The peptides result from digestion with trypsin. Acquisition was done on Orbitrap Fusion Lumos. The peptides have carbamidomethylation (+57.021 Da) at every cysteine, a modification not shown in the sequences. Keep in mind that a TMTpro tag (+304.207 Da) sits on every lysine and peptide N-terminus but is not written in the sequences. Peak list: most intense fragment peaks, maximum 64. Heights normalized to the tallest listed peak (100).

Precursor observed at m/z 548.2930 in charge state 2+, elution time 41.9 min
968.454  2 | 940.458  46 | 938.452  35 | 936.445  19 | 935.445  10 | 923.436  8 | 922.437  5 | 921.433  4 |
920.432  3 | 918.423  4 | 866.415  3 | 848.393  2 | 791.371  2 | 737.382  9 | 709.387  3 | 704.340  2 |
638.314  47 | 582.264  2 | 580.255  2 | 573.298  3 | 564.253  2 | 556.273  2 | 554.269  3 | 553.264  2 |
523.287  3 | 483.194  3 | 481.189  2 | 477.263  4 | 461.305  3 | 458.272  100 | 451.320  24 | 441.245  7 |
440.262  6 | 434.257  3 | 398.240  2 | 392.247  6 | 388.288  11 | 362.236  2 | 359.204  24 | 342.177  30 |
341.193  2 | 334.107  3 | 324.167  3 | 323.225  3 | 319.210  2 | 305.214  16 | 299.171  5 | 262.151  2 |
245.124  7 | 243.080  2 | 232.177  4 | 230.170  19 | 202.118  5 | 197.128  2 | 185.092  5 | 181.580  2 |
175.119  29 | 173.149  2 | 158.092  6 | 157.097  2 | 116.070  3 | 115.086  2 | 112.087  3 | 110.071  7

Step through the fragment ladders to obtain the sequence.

The precursor, m/z 548.2930 with charge state 2+, has neutral mass 1094.571 Da.

Start at 19.018 (water plus a proton) and follow the y series from the C-terminus:
y1 175.119: +156.101 = R
y2 262.151: +87.032 = S
y3 359.204: +97.053 = P
y4 458.272: +99.068 = V
y5 573.298: +115.026 = D
y6 704.340: +131.042 = M
The whole peptide (MH+) lies 391.24 above the last y ion, matching S with the terminal +304.21

b series (read from the N-terminus; start 1.007, a proton):
b1 392.247: +391.240 = S with the terminal +304.21
b2 523.287: +131.040 = M
b3 638.314: +115.027 = D
b4 737.382: +99.068 = V
From: last b ion; to: whole peptide (MH+ - H2O); difference: 340.19 = a stretch that the mass alone does not identify

SMDVPSR is the matched peptide, and its calculated mass is 1094.571 Da.

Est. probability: 99%
Matched peaks:
  112.09 immonium R-NH3
  157.10 internal PS-CO
  158.09 y1-NH3
  175.12 y1
  185.09 internal PS
  197.13 internal VP
  245.12 y2-NH3
  262.15 y2
  305.21 cleaved tag
  341.19 y3-H2O
  342.18 y3-NH3
  359.20 y3
  392.25 b1
  440.26 y4-H2O
  441.25 y4-NH3
  458.27 y4
  523.29 b2
  556.27 y5-NH3
  573.30 y5
  638.31 b3
  704.34 y6
  709.39 a4
  737.38 b4